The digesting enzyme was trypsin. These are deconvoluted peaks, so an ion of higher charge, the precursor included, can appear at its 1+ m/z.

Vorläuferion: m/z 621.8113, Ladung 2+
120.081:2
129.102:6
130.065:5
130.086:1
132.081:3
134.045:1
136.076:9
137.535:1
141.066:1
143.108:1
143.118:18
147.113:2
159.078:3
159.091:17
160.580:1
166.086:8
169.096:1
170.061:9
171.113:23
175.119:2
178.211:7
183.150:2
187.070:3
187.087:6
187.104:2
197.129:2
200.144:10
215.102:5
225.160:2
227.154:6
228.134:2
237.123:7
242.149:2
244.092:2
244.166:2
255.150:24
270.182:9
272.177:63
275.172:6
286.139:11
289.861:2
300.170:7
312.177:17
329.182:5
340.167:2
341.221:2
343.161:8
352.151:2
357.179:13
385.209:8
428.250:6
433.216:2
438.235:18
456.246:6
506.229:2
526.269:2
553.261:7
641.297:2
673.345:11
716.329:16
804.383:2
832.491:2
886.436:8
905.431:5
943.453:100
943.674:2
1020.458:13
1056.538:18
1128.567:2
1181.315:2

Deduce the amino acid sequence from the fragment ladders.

Precursor m/z = 621.8113, charge = 2+, neutral mass = 1241.608 Da.

y series read C-terminus first; origin at water plus a proton (19.018):
y1 147.113: +128.095 = K
y 275.172: +128.059 = a gap consistent with Q, or A + G
y 438.235: +163.063 = Y
y 553.261: +115.026 = D
y 716.329: +163.068 = Y
y 886.436: +170.107 = a gap consistent with A + V, or G + L/I
y 943.453: +57.017 = G
y 1056.538: +113.085 = L/I
Whole peptide (MH+) minus the last y ion: 186.08 = W

Together the steps give WLG[170.107]YDY[128.059]K, with each open stretch written as its mass. Mass does not tell L from I, so L stands for either.

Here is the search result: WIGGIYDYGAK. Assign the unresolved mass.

170.107: GI, 170.106 by calculation
128.059: GA, 128.059 by calculation
The whole peptide comes to 1241.608 Da, against 1241.608 measured.

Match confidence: high
Assignments: y9 = 943.45; a2 = 272.18; IG internal = 171.11; IG-CO internal = 143.12; y4 = 438.24; y10 = 1056.54; immonium W = 159.09; y6 = 716.33; immonium Y = 136.08; y8 = 886.44; y5 = 553.26; b2 = 300.17; y3 = 275.17; y1-H2O = 129.10; y1 = 147.11; IGGI internal = 341.22; IGG internal = 228.13; y1-NH3 = 130.09